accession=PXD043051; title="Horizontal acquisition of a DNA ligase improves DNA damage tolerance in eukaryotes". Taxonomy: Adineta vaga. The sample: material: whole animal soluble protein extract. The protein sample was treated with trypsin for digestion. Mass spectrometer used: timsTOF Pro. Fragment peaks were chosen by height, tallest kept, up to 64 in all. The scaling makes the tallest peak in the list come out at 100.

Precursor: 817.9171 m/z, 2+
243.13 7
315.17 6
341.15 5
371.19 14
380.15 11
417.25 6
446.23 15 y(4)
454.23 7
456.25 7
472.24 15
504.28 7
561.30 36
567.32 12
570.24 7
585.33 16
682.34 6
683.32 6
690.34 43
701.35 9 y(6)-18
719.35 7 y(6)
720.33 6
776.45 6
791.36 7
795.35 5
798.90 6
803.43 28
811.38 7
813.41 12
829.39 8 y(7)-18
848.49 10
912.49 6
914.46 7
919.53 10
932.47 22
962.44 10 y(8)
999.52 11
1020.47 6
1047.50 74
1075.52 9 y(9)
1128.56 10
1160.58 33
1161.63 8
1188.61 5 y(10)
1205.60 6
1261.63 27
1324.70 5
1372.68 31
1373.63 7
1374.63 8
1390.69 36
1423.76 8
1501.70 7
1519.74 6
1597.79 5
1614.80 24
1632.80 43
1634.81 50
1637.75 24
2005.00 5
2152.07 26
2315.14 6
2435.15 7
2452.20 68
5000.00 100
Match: TTLMIIDQC(cam)LPSSR
Confidence: highly likely
Molecular formula: C68H119N19O23S2
Mass error: +1.8 ppm
Explained intensity: 6%
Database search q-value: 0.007
Measured neutral mass: 1633.820 Da
Apparently also in the isolation window: LEQTLDELEGSLER, 2+, precursor 816.41. Ions: 243.13 b(2), 371.19 b(3), 417.25 y(3), 472.24 b(4), 504.28 y(4), 561.30 y(5), 585.33 b(5), 690.34 y(6), 803.43 y(7), 932.47 y(8), 1047.50 y(9), 1160.58 y(10), 1261.63 y(11)